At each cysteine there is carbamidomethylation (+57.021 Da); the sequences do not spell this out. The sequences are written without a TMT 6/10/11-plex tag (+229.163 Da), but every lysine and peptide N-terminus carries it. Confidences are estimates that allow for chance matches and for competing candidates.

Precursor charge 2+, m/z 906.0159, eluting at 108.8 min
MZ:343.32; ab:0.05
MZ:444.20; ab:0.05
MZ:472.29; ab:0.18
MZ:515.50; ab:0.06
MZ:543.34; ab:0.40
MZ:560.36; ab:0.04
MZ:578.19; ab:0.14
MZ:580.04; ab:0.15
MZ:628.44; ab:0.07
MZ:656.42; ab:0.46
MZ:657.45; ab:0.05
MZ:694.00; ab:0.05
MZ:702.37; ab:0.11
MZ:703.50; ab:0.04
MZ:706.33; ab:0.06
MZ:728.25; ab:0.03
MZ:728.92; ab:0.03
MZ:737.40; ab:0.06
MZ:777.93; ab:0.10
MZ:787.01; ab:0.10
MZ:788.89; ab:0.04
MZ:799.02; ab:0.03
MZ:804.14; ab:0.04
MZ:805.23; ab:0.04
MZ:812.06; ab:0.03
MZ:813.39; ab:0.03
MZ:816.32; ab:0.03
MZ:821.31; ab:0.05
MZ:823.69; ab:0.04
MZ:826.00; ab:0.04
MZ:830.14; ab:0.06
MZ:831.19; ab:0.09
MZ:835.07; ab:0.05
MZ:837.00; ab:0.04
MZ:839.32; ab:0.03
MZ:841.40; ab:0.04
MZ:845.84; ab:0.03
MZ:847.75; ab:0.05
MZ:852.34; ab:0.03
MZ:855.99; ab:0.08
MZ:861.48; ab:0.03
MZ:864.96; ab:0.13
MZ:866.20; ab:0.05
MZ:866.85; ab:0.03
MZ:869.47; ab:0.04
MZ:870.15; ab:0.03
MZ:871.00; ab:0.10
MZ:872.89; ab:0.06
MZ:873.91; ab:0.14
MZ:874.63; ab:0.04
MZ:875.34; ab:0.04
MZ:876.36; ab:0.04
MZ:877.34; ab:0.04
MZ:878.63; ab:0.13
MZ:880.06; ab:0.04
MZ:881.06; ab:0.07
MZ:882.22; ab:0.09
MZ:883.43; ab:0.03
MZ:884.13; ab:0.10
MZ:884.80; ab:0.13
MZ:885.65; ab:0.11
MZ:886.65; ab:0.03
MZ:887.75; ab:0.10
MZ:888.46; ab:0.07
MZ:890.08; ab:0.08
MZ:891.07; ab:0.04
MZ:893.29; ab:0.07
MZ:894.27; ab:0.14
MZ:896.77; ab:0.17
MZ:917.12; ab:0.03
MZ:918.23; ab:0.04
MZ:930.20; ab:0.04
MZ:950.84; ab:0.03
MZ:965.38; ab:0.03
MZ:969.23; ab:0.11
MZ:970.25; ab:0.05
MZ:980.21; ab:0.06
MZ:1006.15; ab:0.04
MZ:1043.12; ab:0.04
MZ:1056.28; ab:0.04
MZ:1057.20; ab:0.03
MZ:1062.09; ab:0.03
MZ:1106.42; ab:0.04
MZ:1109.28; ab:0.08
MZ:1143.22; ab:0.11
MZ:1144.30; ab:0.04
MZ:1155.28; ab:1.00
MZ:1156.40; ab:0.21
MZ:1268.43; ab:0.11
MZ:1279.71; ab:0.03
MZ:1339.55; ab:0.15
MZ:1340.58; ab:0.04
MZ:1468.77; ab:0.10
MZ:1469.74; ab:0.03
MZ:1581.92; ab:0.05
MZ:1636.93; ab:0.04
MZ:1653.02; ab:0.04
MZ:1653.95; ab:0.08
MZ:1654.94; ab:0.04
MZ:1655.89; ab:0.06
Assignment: LEALPQVESQVAAAR
Assignment confidence: near certain, 99%
Alternatives: -
Modifications: only the fixed ones
Chemical formula: C76[13C]4H136N21[15N]O25
Theoretical neutral mass: 1810.0152 Da
Mass error: +1.2 ppm
Intensity explained: 24%
Backbone bonds with an ion: 6 of 14
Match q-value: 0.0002
Protein match: Lysine-specific demethylase 5A (KDM5A, P29375)
Precursor neutral mass: 1810.017 Da
Peak identities: 702.37 = y7, 578.19 = y11 2+, 1468.77 = y14, 343.32 = b1, 472.29 = b2, 543.34 = b3, 656.42 = b4, 1636.93 = b14, 813.39 = y8-H2O, 444.20 = a2, 628.44 = a4, 896.77 = p-H2O 2+, 657.45 = b4 isotope, 703.50 = y7 isotope, 1469.74 = y14 isotope

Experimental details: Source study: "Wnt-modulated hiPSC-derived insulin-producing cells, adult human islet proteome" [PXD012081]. Material from Homo sapiens was analysed. The sample: run type: fraction series; material: hiPSC-derived pancreatic endocrine cells and adult pancreatic islets (mixed in TMT pool); extract: basic pH reversed-phase peptide fraction. Protease: trypsin. Acquired on Orbitrap Fusion with CID. Expect fragment mass errors of up to 0.5 m/z.